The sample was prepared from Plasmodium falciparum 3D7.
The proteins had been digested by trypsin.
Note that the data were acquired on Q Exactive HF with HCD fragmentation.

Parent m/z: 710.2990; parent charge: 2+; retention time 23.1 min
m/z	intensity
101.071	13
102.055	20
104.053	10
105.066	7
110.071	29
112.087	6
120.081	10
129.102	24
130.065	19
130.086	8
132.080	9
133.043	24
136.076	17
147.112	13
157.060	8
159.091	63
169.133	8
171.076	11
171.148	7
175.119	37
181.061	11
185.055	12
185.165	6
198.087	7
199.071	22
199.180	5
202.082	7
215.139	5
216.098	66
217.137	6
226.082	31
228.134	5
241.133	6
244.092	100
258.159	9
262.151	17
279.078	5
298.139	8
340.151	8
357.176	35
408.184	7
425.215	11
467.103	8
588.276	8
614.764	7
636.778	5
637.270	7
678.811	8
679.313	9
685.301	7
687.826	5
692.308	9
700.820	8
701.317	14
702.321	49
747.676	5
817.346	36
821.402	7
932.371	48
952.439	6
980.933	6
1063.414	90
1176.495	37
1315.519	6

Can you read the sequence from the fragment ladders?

Since the precursor at m/z 710.2990 has charge 2+, its neutral mass is 1418.583 Da.

Beginning at water plus a proton (19.018), read the y ions from the C-terminus:
y1 175.119: +156.101 = R
y2 262.151: +87.032 = S
y3 425.215: +163.064 = Y
y4 588.276: +163.061 = Y
y5 702.321: +114.045 = N
y6 817.346: +115.025 = D
y7 932.371: +115.025 = D
y8 1063.414: +131.043 = M
y9 1176.495: +113.081 = L/I
Beyond the last y ion, up to the whole peptide (MH+): 243.10 = a gap that may be D + Q, or E + N, or G + W (this step gives no order)

The b ions, taken from the N-terminus, build up from a proton (1.007):
b2 244.092: +243.085 = a gap that may be D + Q, or E + N, or G + W (this step gives no order)
b3 357.176: +113.084 = L/I

Putting the steps together: [243.085]LMDDNYYSR. This is not a full sequence. Leu and Ile weigh the same, so both are written L.

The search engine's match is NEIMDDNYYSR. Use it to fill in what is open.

NE accounts for the 243.085 gap (calc. 243.086).
Its calculated mass is 1418.577 Da, and the precursor gives 1418.583.

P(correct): 0.99
Identified fragments: immonium E (102.055), immonium M (104.053), immonium R-NH3 (112.087), immonium Y (136.076), y1 (175.119), a2 (216.098), b2-H2O (226.082), b2 (244.092), y2 (262.151), b3-NH3 (340.151), b3 (357.176), y3-NH3 (408.184), y3 (425.215), y4 (588.276), y5-NH3 (685.301), y5 (702.321), y6 (817.346), y7 (932.371), y8 (1063.414), y9 (1176.495)